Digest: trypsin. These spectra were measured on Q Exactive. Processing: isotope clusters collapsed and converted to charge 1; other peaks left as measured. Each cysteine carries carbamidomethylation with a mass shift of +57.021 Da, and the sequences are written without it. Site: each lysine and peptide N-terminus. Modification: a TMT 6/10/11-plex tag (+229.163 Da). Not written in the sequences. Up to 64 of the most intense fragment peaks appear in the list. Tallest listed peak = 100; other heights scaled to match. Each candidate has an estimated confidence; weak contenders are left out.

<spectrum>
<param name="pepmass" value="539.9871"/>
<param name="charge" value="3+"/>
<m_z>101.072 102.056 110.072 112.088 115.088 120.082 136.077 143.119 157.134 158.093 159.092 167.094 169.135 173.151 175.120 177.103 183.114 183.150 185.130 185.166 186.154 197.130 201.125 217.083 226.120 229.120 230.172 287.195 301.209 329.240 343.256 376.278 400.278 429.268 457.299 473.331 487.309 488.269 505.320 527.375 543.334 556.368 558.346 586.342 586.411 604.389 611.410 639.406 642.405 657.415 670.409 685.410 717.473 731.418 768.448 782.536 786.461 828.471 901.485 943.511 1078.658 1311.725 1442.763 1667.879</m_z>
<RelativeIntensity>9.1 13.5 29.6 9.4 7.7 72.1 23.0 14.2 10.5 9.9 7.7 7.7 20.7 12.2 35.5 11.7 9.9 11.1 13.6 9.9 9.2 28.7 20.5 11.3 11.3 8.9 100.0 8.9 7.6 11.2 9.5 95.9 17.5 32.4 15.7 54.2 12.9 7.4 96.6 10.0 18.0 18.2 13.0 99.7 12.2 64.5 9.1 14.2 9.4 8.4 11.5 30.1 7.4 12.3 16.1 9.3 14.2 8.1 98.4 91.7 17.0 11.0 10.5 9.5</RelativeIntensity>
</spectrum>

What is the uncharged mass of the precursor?
By the relation M = (m/z − 1.00728) × 3, M is 1616.939 Da.

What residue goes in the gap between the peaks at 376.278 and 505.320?
A residue mass of 129.043, that of glutamate (E), matches the observed gap of 129.042.

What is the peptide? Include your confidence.
#1 GIGEVTDIVEK | high

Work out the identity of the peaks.
ion	m/z
y1	376.278
y2	505.320
y3	604.389
y4	717.473
b1	287.195
b2	400.278
b3	457.299
b4	586.342
b5	685.410
b6	786.461
b7	901.485
y2-H2O	487.309
b6-H2O	768.448
a4	558.346
a5	657.415
imm E	102.056
whole tag	230.172

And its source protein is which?
Histidine--tRNA ligase (hisS, Q0K963), residues 75 to 85.

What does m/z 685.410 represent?
m/z 685.410 is identified as b5, representing the first 5 residues (GIGEV), charge 1+.

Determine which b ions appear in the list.
b1, b2, b3, b4, b5, b6 and b7.